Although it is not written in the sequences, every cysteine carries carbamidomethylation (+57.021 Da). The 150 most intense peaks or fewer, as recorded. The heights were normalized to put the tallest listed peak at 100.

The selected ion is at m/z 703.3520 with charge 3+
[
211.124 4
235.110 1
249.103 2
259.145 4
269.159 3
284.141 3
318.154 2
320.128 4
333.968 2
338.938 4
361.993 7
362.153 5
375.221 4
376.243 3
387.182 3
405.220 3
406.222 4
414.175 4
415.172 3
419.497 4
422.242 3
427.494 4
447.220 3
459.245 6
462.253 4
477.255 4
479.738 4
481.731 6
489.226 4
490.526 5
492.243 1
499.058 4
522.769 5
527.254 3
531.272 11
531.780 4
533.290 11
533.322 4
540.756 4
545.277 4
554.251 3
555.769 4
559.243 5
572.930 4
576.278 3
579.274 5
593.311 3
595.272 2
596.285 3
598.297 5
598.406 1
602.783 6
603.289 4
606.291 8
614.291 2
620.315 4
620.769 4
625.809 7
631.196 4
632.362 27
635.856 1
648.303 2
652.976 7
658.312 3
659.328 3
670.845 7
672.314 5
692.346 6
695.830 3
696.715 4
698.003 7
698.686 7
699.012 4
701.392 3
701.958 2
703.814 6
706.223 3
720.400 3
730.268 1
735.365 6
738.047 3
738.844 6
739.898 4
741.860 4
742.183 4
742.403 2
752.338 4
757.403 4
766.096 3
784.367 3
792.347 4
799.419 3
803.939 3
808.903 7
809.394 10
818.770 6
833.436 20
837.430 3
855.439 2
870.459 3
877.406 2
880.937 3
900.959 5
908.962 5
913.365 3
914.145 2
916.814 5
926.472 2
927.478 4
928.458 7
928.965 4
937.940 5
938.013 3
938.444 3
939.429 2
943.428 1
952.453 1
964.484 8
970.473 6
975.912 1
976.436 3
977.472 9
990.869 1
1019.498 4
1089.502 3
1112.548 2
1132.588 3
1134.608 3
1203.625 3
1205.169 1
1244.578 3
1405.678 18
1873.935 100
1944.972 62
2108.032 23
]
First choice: YAGSLFEHALDANSVASVEK
Posterior probability: 0.99
Molecular formula: C93H142N24O32; Monoisotopic mass: 2107.0222 Da; Precursor error: +5.7 ppm; Intensity explained: 45%; Backbone bonds with an ion: 15 of 19; Protein: ATP synthase subunit delta (atpH, Q57B85); Protein positions: 15-34; Protein's organism: Brucella abortus; Measured neutral mass: 2107.034 Da
Assignments: 235.110 (b2), 375.221 (y3), 414.175 (internal FEH), 462.253 (y4), 492.243 (b5), 533.290 (y5), 545.277 (b10++), 593.311 (y12-H2O++), 602.783 (b11++), 603.289 (b11++ 13C), 632.362 (y6), 670.845 (y13++), 701.392 (y7-H2O), 735.365 (y14++), 738.844 (b14++), 808.903 (y15++), 833.436 (y8), 908.962 (y17++), 928.458 (y18-H2O++), 928.965 (y18-H2O++ 13C), 964.484 (y19-NH3++), 976.436 (b9), 1019.498 (y10), 1132.588 (y11), 1203.625 (y12), 1873.935 (y18), 1944.972 (y19), 2108.032 (parent)

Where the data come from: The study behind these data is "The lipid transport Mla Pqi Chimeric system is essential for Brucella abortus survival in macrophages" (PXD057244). The sample under study is from Brucella abortus. Experimental condition: material: cell lysate; extract: Strep-tag affinity pull-down of MpcA (MagStrep XT beads). Proteolysis was carried out with trypsin. Source instrument: timsTOF Pro.